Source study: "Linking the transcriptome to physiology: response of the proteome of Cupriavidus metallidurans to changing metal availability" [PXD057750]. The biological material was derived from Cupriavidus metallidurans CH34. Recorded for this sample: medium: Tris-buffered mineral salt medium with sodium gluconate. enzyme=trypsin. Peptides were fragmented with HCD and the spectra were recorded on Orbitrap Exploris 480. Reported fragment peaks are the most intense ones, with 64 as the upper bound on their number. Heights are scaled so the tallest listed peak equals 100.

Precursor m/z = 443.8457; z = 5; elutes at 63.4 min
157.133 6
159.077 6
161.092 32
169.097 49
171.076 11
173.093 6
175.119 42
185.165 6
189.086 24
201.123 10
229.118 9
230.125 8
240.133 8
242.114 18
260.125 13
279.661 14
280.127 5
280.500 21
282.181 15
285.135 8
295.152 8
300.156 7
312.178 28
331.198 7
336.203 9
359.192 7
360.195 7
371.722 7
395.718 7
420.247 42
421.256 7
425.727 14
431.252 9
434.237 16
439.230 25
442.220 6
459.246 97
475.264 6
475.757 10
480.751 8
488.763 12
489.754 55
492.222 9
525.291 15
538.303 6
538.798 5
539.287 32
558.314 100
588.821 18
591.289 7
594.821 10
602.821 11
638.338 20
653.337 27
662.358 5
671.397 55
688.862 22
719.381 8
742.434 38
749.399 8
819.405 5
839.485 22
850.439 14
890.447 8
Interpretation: TSAVKPEHQVVEAPAIVFHR (almost certain, 99%)
Mods: none
Intensity explained: 81%
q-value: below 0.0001
Source protein: Phosphogluconate dehydratase (edd1, Q1LB15)
Location: 528-547
Taxon: Cupriavidus metallidurans
Measured neutral mass: 2214.192 Da
Peak assignments:
157.133 6 [?]
159.077 6 [int. SA]
161.092 32 [a2]
169.097 49 [int. AP]
171.076 11 [b2-H2O]
173.093 6 [?]
175.119 42 [y1]
185.165 6 [?]
189.086 24 [b2]
201.123 10 [int. VE-CO]
229.118 9 [int. VE]
230.125 8 [y3++]
240.133 8 [int. APA]
242.114 18 [b3-H2O]
260.125 13 [b3]
279.661 14 [y4++]
280.127 5 [?]
280.500 21 [y7+++]
282.181 15 [int. PAI]
285.135 8 [int. FH]
295.152 8 [y2-NH3]
300.156 7 [int. VEA]
312.178 28 [y2]
331.198 7 [a4]
336.203 9 [y5++]
359.192 7 [b4]
360.195 7 [?]
371.722 7 [y6++]
395.718 7 [?]
420.247 42 [y7++]
421.256 7 [?]
425.727 14 [b8++]
431.252 9 [?]
434.237 16 [?]
439.230 25 [?]
442.220 6 [y3-NH3]
459.246 97 [y3]
475.264 6 [?]
475.757 10 [?]
480.751 8 [b9-H2O++]
488.763 12 [?]
489.754 55 [b9++]
492.222 9 [int. PEHQ]
525.291 15 [?]
538.303 6 [?]
538.798 5 [?]
539.287 32 [b10++]
558.314 100 [y4]
588.821 18 [b11++]
591.289 7 [int. PEHQV]
594.821 10 [?]
602.821 11 [?]
638.338 20 [?]
653.337 27 [b12++]
662.358 5 [?]
671.397 55 [y5]
688.862 22 [b13++]
719.381 8 [?]
742.434 38 [y6]
749.399 8 [?]
819.405 5 [?]
839.485 22 [y7]
850.439 14 [b8]
890.447 8 [?]